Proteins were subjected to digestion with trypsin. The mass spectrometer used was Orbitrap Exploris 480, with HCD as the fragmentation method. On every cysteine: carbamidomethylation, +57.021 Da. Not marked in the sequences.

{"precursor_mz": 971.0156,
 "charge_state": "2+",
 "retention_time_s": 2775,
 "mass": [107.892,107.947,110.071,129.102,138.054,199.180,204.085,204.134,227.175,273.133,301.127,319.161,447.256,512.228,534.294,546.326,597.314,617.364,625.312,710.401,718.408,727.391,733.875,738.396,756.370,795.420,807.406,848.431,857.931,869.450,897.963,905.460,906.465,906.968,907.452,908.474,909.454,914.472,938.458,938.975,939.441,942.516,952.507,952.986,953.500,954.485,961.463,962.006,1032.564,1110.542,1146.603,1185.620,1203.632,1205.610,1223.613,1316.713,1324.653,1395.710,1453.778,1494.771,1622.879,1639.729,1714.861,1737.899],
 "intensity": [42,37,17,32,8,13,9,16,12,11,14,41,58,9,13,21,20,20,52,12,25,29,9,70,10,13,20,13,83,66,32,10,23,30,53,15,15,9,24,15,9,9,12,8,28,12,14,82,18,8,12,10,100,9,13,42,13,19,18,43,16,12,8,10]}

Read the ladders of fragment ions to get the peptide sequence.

The precursor is at m/z 971.0156, its charge is 2+, and its neutral mass is 1940.017 Da.

The y ions, taken from the C-terminus, build up from water plus a proton (19.018):
y2 204.134: +185.116 = a gap consistent with G + K
y3 319.161: +115.027 = D
y4 447.256: +128.095 = K
y5 546.326: +99.070 = V
y6 617.364: +71.038 = A
y7 718.408: +101.044 = T
y? 1032.564: +314.156 = a gap consistent with K + W, or Q + W
y? 1146.603: +114.039 = N
y? 1203.632: +57.029 = G
y? 1316.713: +113.081 = L/I
y? 1453.778: +137.065 = H
y? 1714.861: +261.083 = a gap consistent with C(+57.02) + T, or M(+15.99) + N
From the final y ion to the full peptide (MH+): 226.16 = tentatively L/I + L/I

b series, read from the N-terminus, beginning at a proton (1.007):
b2 227.175: +226.168 = tentatively L/I + L/I
b? 625.312: +398.137 = a gap (residues unknown)
b? 738.396: +113.084 = L/I
b? 795.420: +57.024 = G
b? 909.454: +114.034 = N
b? 1110.542: +201.088 = a gap consistent with N + S
b? 1223.613: +113.071 = L/I
b? 1324.653: +101.040 = T
b? 1395.710: +71.057 = A
b? 1494.771: +99.061 = V
b? 1622.879: +128.108 = K
b? 1737.899: +115.020 = D
Whole peptide (MH+, less water) minus the last b ion: 185.11 = a gap consistent with G + K

Sequence with mass gaps: <226.168><261.083>HLGN<201.088>LTAVKD<185.116>. L = Leu or Ile.

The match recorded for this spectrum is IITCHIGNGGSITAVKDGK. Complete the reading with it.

Gap 226.168 -> II (226.168)
Gap 261.083 -> TC[Carbamidomethyl] (261.078)
Gap 201.088 -> GGS (201.075)
Gap 185.116 -> GK (185.116)
The peptide's calculated mass is 1940.015 Da.

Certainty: 99%
Matched peaks:
* 110.071 = Imm-H
* 129.102 = y1-18
* 199.180 = a2
* 204.134 = y2
* 227.175 = b2
* 319.161 = y3
* 447.256 = y4
* 512.228 = int(ITCH)
* 546.326 = y5
* 597.314 = a5
* 617.364 = y6
* 625.312 = b5
* 710.401 = a6
* 718.408 = y7
* 727.391 = y15^2
* 738.396 = b6
* 795.420 = b7
* 807.406 = y16^2
* 857.931 = y17^2
* 869.450 = b17^2
* 897.963 = b18^2
* 905.460 = y18-18^2
* 909.454 = b8
* 914.472 = y18^2
* 962.006 = prec-18^2
* 1032.564 = y11
* 1110.542 = b11
* 1146.603 = y12
* 1185.620 = y13-18
* 1203.632 = y13
* 1205.610 = b12-18
* 1223.613 = b12
* 1316.713 = y14
* 1324.653 = b13
* 1395.710 = b14
* 1453.778 = y15
* 1494.771 = b15
* 1622.879 = b16
* 1714.861 = y17
* 1737.899 = b17